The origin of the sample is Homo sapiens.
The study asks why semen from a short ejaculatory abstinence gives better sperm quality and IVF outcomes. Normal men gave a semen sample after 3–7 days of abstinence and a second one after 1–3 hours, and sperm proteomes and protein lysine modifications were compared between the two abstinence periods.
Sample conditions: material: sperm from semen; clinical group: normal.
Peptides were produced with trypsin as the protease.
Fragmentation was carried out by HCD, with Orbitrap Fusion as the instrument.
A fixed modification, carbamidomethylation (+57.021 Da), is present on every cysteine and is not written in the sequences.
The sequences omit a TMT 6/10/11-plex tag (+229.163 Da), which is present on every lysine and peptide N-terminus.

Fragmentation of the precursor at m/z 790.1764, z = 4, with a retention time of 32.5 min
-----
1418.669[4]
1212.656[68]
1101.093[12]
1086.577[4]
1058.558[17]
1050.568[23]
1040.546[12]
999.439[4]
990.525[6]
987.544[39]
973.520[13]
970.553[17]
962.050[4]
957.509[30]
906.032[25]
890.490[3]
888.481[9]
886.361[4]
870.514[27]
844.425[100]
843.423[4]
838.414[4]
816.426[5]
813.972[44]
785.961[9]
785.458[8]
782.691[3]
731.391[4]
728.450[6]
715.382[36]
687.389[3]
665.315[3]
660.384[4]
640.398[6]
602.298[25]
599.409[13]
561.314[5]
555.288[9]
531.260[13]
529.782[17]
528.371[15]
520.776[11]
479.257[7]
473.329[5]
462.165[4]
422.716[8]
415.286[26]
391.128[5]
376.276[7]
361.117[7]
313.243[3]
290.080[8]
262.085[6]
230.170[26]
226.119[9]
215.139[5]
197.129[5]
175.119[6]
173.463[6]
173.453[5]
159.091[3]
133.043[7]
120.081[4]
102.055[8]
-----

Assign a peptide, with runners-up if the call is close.
* EGDALELTCEAIGKPQPVMVTWVR [firm]

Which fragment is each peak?
| m/z | ion |
|---|---|
| 102.055 | imm. E |
| 133.043 | imm. C(cam) |
| 159.091 | imm. W |
| 175.119 | y1 |
| 197.129 | int. PV |
| 215.139 | int. LT |
| 226.119 | int. PQ |
| 230.170 | cleaved tag |
| 262.085 | int. TC |
| 290.080 | int. CE |
| 361.117 | int. CEA |
| 391.128 | int. TCE |
| 415.286 | int. GK |
| 462.165 | int. TCEA |
| 528.371 | int. IGK |
| 531.260 | b3 |
| 561.314 | y4 |
| 599.409 | int. AIGK |
| 602.298 | b4 |
| 640.398 | int. GKPQ |
| 660.384 | y5 |
| 687.389 | a5 |
| 715.382 | b5 |
| 785.458 | y11^2+ |
| 785.961 | y11^2+ iso1 |
| 813.972 | y12^2+ |
| 816.426 | a6 |
| 844.425 | b6 |
| 870.514 | y13^2+ |
| 890.490 | y7 |
| 906.032 | y14^2+ |
| 957.509 | b7 |
| 970.553 | y15^2+ |
| 973.520 | b14^2+ |
| 987.544 | y8 |
| 1040.546 | b8-H2O |
| 1050.568 | y16^2+ |
| 1058.558 | b8 |
| 1101.093 | y17^2+ |
| 1212.656 | y10 |
| 1418.669 | b11 |

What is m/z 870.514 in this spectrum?
m/z 870.514 is assigned as y13^2+, that is, the last 13 residues (IGKPQPVMVTWVR), charge 2+.

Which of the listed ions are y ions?
y1, y4, y5, y7, y8, y10, y11, y12, y13, y14, y15, y16 and y17.